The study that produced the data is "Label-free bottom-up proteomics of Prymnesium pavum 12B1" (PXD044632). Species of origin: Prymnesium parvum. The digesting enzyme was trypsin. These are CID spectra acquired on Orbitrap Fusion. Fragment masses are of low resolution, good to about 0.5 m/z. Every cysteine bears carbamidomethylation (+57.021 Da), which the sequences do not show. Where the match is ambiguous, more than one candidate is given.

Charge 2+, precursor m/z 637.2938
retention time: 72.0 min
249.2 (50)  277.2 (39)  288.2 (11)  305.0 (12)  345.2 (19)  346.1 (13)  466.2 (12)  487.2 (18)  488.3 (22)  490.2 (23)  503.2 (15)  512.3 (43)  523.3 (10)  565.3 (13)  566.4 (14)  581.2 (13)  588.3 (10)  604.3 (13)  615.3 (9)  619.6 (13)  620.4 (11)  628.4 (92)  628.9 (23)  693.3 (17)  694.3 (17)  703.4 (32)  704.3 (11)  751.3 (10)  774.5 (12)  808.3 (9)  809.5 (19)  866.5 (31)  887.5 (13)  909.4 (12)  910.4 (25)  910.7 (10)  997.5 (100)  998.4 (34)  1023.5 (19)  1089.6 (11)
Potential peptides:
  YLMDNFANSAK (0.99)
Modifications: none
Chemical formula: C56H84N14O18S
Monoisotopic mass: 1272.5809 Da
Error: -6.1 ppm
Explained intensity: 47%
Protein match: Uncharacterized protein (AB1Y20_000735, A0AB34K5N0)
Species: Prymnesium parvum
Order not fixed by the main ion series: Y1-L2, N5-F6, A7-N8, S9-K11
Fragment annotation:
  305.0 y3
  490.2 y5
  751.3 y7
  866.5 y8
  997.5 y9
  277.2 b2
  523.3 b4
  288.2 y3-NH3
  249.2 a2
  628.4 p-H2O 2+
  998.4 y9 iso1